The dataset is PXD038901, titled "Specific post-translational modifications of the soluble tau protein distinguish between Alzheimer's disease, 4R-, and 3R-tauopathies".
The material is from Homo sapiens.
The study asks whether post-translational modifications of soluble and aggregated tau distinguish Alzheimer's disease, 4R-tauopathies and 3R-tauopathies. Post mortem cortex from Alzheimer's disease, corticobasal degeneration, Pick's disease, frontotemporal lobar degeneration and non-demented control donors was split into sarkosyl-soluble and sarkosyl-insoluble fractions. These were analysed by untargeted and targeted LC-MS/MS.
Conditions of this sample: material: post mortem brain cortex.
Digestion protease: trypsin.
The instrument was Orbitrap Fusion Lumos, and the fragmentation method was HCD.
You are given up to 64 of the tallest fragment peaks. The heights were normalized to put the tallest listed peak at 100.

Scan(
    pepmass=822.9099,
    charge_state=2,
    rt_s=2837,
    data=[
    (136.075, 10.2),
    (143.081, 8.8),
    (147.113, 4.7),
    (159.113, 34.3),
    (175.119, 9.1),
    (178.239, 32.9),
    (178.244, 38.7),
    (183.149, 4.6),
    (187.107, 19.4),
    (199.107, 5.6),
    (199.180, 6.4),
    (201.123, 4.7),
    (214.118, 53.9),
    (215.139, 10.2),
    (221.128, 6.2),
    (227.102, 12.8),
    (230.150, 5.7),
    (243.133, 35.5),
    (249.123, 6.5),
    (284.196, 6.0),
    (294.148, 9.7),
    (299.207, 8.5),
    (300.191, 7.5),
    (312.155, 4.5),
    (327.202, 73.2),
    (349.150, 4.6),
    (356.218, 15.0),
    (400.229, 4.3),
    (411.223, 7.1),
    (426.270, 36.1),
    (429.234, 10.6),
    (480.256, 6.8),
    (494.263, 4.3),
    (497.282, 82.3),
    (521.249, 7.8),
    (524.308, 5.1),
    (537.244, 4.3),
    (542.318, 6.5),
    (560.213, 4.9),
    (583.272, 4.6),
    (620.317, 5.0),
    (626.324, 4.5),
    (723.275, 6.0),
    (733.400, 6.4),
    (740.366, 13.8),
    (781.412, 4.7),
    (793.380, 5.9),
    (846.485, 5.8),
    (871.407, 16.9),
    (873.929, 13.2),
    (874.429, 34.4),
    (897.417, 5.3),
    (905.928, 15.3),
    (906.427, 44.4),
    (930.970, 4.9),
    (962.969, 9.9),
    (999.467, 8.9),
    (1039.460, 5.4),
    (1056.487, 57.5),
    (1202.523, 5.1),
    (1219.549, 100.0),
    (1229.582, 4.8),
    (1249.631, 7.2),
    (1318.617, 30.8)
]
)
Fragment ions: 136.075 = immonium Y, 143.081 = b1+, 175.119 = y1+, 199.107 = internal EP-CO, 214.118 = b2+, 227.102 = internal EP, 284.196 = internal ALV, 299.207 = a3+, 327.202 = b3+, 349.150 = internal YGQ, 400.229 = y4+, 426.270 = b4+, 480.256 = y5-NH3+, 497.282 = y5+, 626.324 = y6+, 740.366 = y7+, 871.407 = y8+, 999.467 = y9+, 1039.460 = y10-NH3+, 1056.487 = y10+, 1202.523 = y11-NH3+, 1219.549 = y11+, 1318.617 = y12+
First choice: [+43.0058]-VALVYGQMNEPPGAR, fairly confident, 90%
Elemental formula: C71H113N21O22S | Monoisotopic mass: 1643.8090 Da | Error: -2.3 ppm | Cleavages seen: 12 of 14 | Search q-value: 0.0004 | Protein match: ATP synthase F(1) complex subunit beta, mitochondrial (ATP5F1B, P06576) | Residues: 265-279